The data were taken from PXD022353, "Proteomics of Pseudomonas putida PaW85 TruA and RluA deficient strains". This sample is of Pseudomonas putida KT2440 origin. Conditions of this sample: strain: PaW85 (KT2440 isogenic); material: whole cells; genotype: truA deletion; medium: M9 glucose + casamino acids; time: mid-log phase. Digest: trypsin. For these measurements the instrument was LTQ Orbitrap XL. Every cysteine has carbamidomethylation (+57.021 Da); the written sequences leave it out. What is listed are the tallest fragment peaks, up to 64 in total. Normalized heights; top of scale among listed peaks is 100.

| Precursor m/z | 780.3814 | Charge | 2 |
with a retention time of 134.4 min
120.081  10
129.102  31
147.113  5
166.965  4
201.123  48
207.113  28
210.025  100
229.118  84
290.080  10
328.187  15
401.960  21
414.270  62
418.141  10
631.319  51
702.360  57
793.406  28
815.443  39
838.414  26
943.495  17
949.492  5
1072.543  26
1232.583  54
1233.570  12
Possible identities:
1) DLVCEQLAGCPGLK (weak)
2) DLVCEQLAGCPGIK (weak)
Measured neutral mass: 1558.748 Da
Assigned peaks, assuming the first: 147.113 is y1, 414.270 is y4, 631.319 is y6, 702.360 is y7, 815.443 is y8, 943.495 is y9, 1072.543 is y10, 1232.583 is y11, 229.118 is b2, 328.187 is b3, 129.102 is y1-H2O, 201.123 is a2, 290.080 is internal-CE, 418.141 is internal-CEQ